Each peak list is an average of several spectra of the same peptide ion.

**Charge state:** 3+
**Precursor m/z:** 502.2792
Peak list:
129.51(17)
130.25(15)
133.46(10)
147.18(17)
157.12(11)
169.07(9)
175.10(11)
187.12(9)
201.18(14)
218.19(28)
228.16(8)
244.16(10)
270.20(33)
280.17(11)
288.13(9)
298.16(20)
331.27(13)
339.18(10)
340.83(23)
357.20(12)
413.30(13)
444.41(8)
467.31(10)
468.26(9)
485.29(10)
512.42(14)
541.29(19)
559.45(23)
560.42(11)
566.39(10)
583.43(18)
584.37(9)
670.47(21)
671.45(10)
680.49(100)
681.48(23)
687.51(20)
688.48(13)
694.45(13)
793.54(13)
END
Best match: QGVAEVQLPAVTHR
P(correct): 0.99
Could also be: none close
Formula: C65H109N21O20; Monoisotopic mass: 1503.8158 Da; Intensity explained: 34%; Bonds covered: 7 of 13
Peak annotations:
175.10: y(1)
413.30: y(3)
467.31: b(5)-H2O
485.29: b(5)
512.42: y(4)
583.43: y(5)
680.49: y(6)
681.48: y(6) iso1
694.45: b(7)-H2O
793.54: y(7)

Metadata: This one is from Zea mays. Fragmentation: HCD. Fragment masses are of low resolution, good to about 0.5 m/z.